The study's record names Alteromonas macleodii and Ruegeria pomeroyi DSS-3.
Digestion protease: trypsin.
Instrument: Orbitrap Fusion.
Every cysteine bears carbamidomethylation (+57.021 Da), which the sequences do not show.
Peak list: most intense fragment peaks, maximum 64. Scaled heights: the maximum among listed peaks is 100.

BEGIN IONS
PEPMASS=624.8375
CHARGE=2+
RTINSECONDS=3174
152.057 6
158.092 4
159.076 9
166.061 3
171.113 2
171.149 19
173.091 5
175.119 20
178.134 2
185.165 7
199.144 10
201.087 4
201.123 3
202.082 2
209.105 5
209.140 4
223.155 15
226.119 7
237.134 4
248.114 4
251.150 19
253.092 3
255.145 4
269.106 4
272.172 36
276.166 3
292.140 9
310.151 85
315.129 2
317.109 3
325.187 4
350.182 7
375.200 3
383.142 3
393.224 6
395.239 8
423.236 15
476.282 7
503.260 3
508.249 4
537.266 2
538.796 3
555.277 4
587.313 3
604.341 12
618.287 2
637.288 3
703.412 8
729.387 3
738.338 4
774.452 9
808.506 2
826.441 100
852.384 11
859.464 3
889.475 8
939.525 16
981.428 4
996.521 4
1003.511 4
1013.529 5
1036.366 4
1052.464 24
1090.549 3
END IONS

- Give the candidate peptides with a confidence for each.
  TAHLPQVTEPR
Estimated confidence: 99%

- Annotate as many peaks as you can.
  158.092	y1-17
173.091	b2
175.119	y1
201.123	VT internal
209.105	AH internal
223.155	HL-28 internal
226.119	PQ internal
251.150	HL internal
255.145	y2-17
272.172	y2
292.140	b3-18
310.151	b3
325.187	PQV internal
395.239	a4
423.236	b4
538.796	y9^2
555.277	PQVTE internal
729.387	y6
826.441	y7
939.525	y8
Likely interfering peptide: VVAENTEDFAR (2+), giving b2 199.144, y3 393.224, y4 508.249, y6 738.338, y7 852.384, y8 981.428, y9 1052.464